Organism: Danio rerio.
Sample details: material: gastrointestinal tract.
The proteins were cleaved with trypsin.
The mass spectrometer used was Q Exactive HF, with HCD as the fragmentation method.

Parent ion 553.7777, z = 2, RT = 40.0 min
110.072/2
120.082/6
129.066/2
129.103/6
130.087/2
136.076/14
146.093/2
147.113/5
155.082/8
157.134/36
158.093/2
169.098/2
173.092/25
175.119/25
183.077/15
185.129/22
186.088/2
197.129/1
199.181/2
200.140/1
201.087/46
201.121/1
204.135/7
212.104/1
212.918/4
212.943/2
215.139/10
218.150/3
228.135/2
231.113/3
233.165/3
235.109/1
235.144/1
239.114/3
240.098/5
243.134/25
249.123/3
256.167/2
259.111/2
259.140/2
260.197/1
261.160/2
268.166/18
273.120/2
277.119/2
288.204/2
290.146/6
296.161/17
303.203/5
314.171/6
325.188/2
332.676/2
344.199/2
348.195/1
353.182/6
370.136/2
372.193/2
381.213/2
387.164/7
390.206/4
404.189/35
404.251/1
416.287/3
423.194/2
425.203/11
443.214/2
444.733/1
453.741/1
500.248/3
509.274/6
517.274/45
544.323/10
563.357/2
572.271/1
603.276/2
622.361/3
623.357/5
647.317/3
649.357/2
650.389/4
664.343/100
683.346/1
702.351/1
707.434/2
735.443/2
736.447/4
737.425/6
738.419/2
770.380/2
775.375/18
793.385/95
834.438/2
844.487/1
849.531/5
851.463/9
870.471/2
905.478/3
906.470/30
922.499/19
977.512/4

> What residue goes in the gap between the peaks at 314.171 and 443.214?
Observed difference: 129.043. Matching residue: glutamate (E). Residue mass: 129.043.

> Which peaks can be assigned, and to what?
y1 175.12
y2 290.15
y3 404.19
y4 517.27
y4^2+ 259.14
y5 664.34
y5^2+ 332.68
y6 793.39
y7 906.47
y7^2+ 453.74
y8 977.51
b2 201.09
b3 314.17
b4 443.21
y1-NH3 158.09
y2-NH3 273.12
y3-NH3 387.16
y4-NH3 500.25
y5-NH3 647.32
y6-H2O 775.38
y7-H2O^2+ 444.73
b2-H2O 183.08
b3-H2O 296.16
b4-H2O 425.20
b5-H2O 572.27
a2 173.09
internal-IN-CO 200.14
internal-IE-CO 215.14
internal-IN 228.14
internal-FI-CO 233.17
internal-IE 243.13
internal-EF-CO 249.12
internal-FI 261.16
internal-EF 277.12
internal-IEF-H2O 372.19
internal-IEF 390.21
imm F 120.08

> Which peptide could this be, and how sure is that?
EAIEFINDR (almost certain)
Looks chimeric with: ALANSSFLVGK (2+), giving y1 147.11, b2 185.13, y2 204.14, b3 256.17, y3 303.20, y4 416.29, y5 563.36, y6 650.39, y7 737.43, y8 851.46, y9 922.50